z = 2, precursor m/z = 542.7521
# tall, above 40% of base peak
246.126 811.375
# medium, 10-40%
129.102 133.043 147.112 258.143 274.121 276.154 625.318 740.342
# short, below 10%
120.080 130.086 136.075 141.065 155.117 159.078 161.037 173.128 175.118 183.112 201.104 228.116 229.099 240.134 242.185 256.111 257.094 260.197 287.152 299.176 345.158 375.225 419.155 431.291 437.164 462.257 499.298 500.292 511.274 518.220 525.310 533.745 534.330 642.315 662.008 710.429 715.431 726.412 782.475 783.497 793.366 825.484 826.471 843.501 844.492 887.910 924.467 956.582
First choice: C(+57.02)LADYSVEK
Assignment confidence: 0.99
Could also be: none
Precursor error: -0.9 ppm; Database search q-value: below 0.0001; Taxon: Caenorhabditis elegans; Precursor neutral mass: 1083.490 Da
Annotation: 129.10 [y1-H2O], 130.09 [y1-NH3], 133.04 [a1], 136.08 [imm. Y], 147.11 [y1], 246.13 [a2], 256.11 [b2-H2O], 258.14 [y2-H2O], 274.12 [b2], 276.15 [y2], 345.16 [b3], 375.23 [y3], 437.16 [internal ADYS], 462.26 [y4], 533.75 [precursor-H2O^2+], 625.32 [y5], 740.34 [y6], 793.37 [y7-H2O], 811.38 [y7], 924.47 [y8]

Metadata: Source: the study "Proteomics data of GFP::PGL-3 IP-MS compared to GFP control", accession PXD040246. The analysed material came from Caenorhabditis elegans. Recorded for this sample: material: embryos; treatment: heat stress (26 °C); extract: GFP-Trap immunoprecipitation. Enzymatic digestion was performed using trypsin. Spectra from Orbitrap Exploris 480, fragmentation method HCD.